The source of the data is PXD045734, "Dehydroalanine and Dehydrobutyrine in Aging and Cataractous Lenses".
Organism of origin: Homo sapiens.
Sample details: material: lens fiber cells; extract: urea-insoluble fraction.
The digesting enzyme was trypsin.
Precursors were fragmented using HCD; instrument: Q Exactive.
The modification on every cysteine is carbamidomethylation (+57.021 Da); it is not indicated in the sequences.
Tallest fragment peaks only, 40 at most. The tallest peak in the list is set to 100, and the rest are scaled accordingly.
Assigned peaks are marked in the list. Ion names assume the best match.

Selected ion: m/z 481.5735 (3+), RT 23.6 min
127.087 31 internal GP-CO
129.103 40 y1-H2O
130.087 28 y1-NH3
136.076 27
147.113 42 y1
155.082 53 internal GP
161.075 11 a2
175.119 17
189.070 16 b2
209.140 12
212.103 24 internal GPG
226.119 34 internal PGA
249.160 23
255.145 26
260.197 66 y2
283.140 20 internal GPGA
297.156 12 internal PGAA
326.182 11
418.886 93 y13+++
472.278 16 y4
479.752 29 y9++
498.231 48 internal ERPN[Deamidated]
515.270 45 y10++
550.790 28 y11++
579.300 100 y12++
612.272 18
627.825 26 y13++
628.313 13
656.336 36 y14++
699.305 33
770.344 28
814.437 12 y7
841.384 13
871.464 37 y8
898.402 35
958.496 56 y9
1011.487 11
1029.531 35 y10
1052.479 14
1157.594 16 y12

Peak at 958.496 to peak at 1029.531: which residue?
The match is alanine (A): gap 71.035, residue mass 71.037.

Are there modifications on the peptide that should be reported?
Yes. Mods: deamidation on N13.

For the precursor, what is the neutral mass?
First m/z − 1.00728, then × 3: 1441.699 Da.

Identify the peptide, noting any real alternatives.
MGPGAASGGERPN[Deamidated]LK
Confidence: 0.98